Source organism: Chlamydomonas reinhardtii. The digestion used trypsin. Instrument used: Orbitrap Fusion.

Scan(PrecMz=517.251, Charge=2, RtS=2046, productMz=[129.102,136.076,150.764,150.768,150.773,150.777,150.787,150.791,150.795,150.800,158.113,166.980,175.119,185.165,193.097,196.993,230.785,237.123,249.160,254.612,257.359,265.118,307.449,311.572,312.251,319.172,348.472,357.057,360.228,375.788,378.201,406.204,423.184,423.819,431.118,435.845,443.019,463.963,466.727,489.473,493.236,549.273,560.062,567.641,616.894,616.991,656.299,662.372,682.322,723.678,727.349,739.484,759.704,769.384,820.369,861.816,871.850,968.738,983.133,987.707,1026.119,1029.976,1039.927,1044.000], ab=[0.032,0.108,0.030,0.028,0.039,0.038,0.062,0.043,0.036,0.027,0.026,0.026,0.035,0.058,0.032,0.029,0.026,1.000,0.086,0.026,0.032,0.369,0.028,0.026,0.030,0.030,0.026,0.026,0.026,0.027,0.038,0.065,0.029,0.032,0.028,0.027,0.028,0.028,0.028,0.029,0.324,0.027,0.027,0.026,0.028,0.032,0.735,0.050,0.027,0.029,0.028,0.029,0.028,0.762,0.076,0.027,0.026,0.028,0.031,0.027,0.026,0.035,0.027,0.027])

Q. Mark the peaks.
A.
237.123 → a2
769.384 → y7
656.299 → y6
265.118 → b2
493.236 → y5
136.076 → immonium Y
406.204 → y4
378.201 → b3
175.119 → y1
319.172 → y3
466.727 → y8(2+)

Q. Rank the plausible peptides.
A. TYIYSSGSR
Confidence: 99%